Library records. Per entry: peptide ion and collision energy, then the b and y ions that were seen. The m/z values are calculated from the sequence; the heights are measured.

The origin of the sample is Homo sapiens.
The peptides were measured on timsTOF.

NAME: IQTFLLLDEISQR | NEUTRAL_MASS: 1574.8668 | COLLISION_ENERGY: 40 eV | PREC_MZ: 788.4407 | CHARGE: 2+
[242.150:999] <b2>
[343.198:304] <b3>
[390.210:591] <y3>
[490.266:513] <b4>
[503.294:747] <y4>
[603.350:487] <b5>
[632.336:78] <y5>
[747.363:878] <y6>
[860.447:712] <y7>
[944.545:295] <b8>
[973.531:235] <y8>
[1073.588:174] <b9>
[1086.615:695] <y9>
[1334.731:278] <y11>

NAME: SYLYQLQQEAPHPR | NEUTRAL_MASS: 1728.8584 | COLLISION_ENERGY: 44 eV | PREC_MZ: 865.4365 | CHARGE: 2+
[272.172:360] <y2>
[364.187:999] <b3>
[506.283:355] <y4>
[527.250:245] <b4>
[577.320:432] <y5>
[655.309:216] <b5>
[706.363:192] <y6>
[768.393:207] <b6>
[834.422:192] <y7>
[896.451:221] <b7>
[962.480:154] <y8>
[1075.564:283] <y9>
[1153.552:115] <b9>
[1203.623:178] <y10>
[1224.589:192] <b10>

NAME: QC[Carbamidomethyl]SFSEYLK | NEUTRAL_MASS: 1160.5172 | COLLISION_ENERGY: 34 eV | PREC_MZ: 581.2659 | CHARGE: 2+
[260.197:373] <y2>
[289.096:258] <b2>
[423.260:999] <y3>
[552.303:379] <y4>
[639.335:810] <y5>
[786.403:252] <y6>
[873.435:226] <y7>
[1033.466:284] <y8>

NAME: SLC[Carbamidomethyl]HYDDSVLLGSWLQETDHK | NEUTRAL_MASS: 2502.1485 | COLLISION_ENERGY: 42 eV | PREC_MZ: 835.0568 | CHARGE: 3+
[284.172:841] <y2>
[331.142:639] <b5²⁺>
[435.719:999] <y7²⁺>
[498.213:489] <b4>
[500.246:625] <y4>
[528.759:424] <y8²⁺>
[539.219:388] <b9²⁺>
[595.761:826] <b10²⁺>
[600.786:525] <y10²⁺>
[629.289:496] <y5>
[652.303:331] <b11²⁺>
[657.328:905] <y11²⁺>
[713.870:439] <y12²⁺>
[724.330:374] <b13²⁺>
[757.348:381] <y6>
[763.404:316] <y13²⁺>
[806.920:446] <y14²⁺>
[870.432:288] <y7>
[891.330:367] <b7>
[978.362:345] <b8>
[1056.511:352] <y8>
[1077.431:661] <b9>
[1143.543:230] <y9>
[1190.515:819] <b10>
[1200.564:834] <y10>
[1303.599:158] <b11>
[1313.648:345] <y11>
[1360.620:359] <b12>

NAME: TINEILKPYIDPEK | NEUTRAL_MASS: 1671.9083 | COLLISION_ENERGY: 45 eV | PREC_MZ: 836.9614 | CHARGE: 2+
[329.182:629] <b3>
[373.208:545] <y3>
[458.225:587] <b4>
[488.235:398] <y4>
[571.309:370] <b5>
[684.393:356] <b6>
[764.383:182] <y6>
[861.435:461] <y7>
[989.530:999] <y8>
[1102.614:524] <y9>
[1215.698:384] <y10>
[1300.715:70] <b11>
[1344.741:238] <y11>

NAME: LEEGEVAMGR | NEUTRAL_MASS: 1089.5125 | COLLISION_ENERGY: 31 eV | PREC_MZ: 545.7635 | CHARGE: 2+
[243.134:175] <b2>
[363.181:513] <y3>
[429.198:168] <b4>
[434.218:246] <y4>
[533.286:465] <y5>
[558.241:99] <b5>
[662.329:222] <y6>
[719.350:688] <y7>
[848.393:999] <y8>
[977.436:387] <y9>

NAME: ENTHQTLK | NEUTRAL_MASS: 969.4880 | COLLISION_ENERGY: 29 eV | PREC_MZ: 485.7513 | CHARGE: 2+
[361.245:657] <y3>
[482.199:780] <b4>
[489.303:754] <y4>
[610.258:430] <b5>
[626.362:771] <y5>
[711.306:999] <b6>
[727.410:911] <y6>

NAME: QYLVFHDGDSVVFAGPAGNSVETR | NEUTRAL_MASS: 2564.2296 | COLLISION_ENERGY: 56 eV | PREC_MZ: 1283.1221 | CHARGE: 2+
[504.278:513] <y4>
[705.353:797] <y6>
[903.436:999] <b7>
[987.485:270] <y10>
[1058.522:432] <y11>
[1075.484:770] <b9>
[1205.591:122] <y12>

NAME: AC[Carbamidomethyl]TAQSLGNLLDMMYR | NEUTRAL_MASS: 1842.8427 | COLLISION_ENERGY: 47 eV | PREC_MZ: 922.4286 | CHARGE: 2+
[232.075:684] <b2>
[404.160:835] <b4>
[532.218:999] <b5>
[600.263:780] <y4>
[715.290:137] <y5>
[789.356:342] <b8>
[828.374:329] <y6>
[903.399:602] <b9>
[941.458:602] <y7>
[1112.523:821] <y9>
[1225.607:561] <y10>
[1312.639:452] <y11>
[1440.697:123] <y12>

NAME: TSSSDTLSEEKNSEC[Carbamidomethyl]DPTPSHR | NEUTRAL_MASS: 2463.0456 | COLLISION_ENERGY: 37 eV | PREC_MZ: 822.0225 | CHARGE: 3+
[276.119:450] <b3>
[347.685:780] <y6²⁺>
[399.210:622] <y3>
[478.178:496] <b5>
[496.263:238] <y4>
[597.310:430] <y5>
[692.310:165] <b7>
[694.363:787] <y6>
[778.842:728] <y13²⁺>
[809.390:999] <y7>
[885.852:562] <b16²⁺>
[886.879:748] <y15²⁺>
[943.421:556] <y16²⁺>
[969.421:496] <y8>
[993.945:490] <y17²⁺>
[1037.427:483] <b10>
[1051.458:926] <y18²⁺>
[1094.974:351] <y19²⁺>
[1138.490:602] <y20²⁺>
[1165.522:271] <b11>
[1182.006:417] <y21²⁺>